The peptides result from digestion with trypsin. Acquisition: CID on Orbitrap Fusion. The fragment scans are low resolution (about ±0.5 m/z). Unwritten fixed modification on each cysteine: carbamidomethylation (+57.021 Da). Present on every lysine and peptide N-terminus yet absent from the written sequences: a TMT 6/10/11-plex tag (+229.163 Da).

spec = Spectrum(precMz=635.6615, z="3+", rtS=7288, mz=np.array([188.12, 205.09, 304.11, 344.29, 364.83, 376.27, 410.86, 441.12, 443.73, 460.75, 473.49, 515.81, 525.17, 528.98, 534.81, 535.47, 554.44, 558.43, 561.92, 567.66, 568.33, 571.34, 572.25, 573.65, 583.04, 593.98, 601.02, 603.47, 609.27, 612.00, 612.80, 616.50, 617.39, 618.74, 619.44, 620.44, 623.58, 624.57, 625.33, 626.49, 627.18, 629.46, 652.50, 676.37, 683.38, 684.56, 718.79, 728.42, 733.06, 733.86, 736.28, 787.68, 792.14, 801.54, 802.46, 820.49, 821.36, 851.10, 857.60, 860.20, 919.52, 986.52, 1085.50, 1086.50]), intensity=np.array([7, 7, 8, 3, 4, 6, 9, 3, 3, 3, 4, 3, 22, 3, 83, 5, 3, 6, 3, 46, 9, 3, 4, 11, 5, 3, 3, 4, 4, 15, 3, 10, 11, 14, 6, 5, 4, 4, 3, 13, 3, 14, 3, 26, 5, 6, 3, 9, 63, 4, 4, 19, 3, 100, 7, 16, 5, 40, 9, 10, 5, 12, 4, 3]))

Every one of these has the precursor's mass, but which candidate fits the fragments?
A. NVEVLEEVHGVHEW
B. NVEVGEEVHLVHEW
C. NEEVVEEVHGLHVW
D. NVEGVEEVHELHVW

Answer D: NVEGVEEVHELHVW. The b and y ions that match come to 7 for A, 16 for B, 11 for C and 22 for D.

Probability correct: 0.99
Assigned peaks:
b12++ 801.54
b11++ 733.06
b13+++ 567.66
b13++ 851.10
b10++ 676.37
y8++ 525.17
y6 820.49
b9++ 612.00
b4 629.46
b7 986.52
b6 857.60
b5 728.42
y6++ 410.86
y2 304.11
y1 205.09
y6 13C 821.36
y7 919.52
y5 683.38
b8 1085.50
b3 572.25
y3 441.12
b1 344.29
b8 13C 1086.50